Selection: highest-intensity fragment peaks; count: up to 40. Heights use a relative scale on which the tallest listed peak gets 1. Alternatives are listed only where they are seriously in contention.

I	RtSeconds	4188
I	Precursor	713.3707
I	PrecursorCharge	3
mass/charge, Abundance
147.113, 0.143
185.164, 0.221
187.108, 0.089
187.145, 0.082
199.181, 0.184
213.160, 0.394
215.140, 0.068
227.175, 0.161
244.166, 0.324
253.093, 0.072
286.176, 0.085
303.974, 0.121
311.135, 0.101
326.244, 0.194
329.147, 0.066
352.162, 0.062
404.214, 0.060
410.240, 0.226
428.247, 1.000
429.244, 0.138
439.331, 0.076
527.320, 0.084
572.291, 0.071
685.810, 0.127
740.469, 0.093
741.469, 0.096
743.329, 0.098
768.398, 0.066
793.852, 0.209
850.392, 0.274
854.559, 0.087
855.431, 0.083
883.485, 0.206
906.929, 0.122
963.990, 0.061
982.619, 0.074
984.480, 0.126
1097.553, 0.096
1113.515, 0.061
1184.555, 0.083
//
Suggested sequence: VLIIITDGEATDEHNIDAAK
Probability: 0.99
Other possibilities: none in contention
Formula: C92H152N24O34 | Calculated mass: 2137.0903 Da | Matched intensity: 36% | Cleavages seen: 11 of 19 | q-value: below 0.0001 | Protein match: Integrin alpha-L (ITGAL, P61625) | Position in protein: 255-274 | Organism: Bos taurus | Precursor neutral mass: 2137.090 Da
Peak assignments: 147.113: y1, 185.164: a2, 213.160: b2, 326.244: b3, 404.214: y4, 439.331: b4, 685.810: y13^2, 743.329: y14^2, 768.398: y7, 793.852: y15^2, 850.392: y16^2, 906.929: y17^2, 1113.515: y10, 1184.555: y11

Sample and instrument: The sample is from Bos taurus. Sample details: material: testes parenchyma. The digest was prepared with trypsin. The instrument in this experiment was Q Exactive; ions were fragmented by HCD.